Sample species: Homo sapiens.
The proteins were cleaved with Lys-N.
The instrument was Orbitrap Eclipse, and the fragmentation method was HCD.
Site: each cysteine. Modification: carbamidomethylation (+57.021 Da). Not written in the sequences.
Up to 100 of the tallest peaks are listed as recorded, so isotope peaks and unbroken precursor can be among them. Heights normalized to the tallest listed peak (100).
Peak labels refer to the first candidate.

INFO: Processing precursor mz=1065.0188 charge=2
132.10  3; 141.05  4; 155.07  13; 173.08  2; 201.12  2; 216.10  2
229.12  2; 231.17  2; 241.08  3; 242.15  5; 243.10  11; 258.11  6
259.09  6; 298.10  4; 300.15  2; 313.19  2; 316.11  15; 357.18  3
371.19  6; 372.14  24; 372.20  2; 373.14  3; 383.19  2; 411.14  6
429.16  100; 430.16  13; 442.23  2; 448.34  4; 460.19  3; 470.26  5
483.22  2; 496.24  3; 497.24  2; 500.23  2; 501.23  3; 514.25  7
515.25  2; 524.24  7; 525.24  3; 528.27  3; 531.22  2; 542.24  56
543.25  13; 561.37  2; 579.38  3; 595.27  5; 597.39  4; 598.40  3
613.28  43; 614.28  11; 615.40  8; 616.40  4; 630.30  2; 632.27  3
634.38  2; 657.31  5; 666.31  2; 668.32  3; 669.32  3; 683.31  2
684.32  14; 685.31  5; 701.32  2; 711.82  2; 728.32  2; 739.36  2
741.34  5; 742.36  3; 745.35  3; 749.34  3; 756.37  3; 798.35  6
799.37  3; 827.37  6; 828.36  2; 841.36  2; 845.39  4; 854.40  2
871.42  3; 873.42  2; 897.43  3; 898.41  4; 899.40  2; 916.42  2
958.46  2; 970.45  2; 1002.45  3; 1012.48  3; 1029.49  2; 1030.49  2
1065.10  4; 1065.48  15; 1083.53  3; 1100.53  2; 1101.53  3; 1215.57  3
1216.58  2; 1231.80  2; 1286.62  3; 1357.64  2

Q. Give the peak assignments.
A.
| m/z | ion |
|---|---|
| 132.10 | y1 |
| 231.17 | y2 |
| 243.10 | b2 |
| 372.14 | b3 |
| 429.16 | b4 |
| 542.24 | b5 |
| 613.28 | b6 |
| 684.32 | b7 |
| 741.34 | b8 |
| 798.35 | b9 |
| 897.43 | b10 |
| 470.26 | y4-H2O |
| 524.24 | b5-H2O |
| 595.27 | b6-H2O |
| 666.31 | b7-H2O |
| 514.25 | a5 |
| 201.12 | internal-EV-CO |
| 216.10 | internal-NT |
| 229.12 | internal-EV |
| 241.08 | internal-EE-H2O |
| 242.15 | internal-LQ |
| 258.11 | internal-QE |
| 259.09 | internal-EE |
| 298.10 | internal-EEG-H2O |
| 300.15 | internal-EGI |
| 313.19 | internal-ALQ |
| 316.11 | internal-EEG |
| 357.18 | internal-QEV |
| 371.19 | internal-LQE |
| 442.23 | internal-ALQE |
| 460.19 | internal-MDVN |
| 372.20 | internal-LQE 13C |
| 373.14 | b3 13C |
| 430.16 | b4 13C |
| 515.25 | a5 13C |
| 525.24 | b5-H2O 13C |
| 543.25 | b5 13C |
| 614.28 | b6 13C |

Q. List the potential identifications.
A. [Acetyl]-AEEGIAAGGVMDVNTALQEVL
Confidence: very strong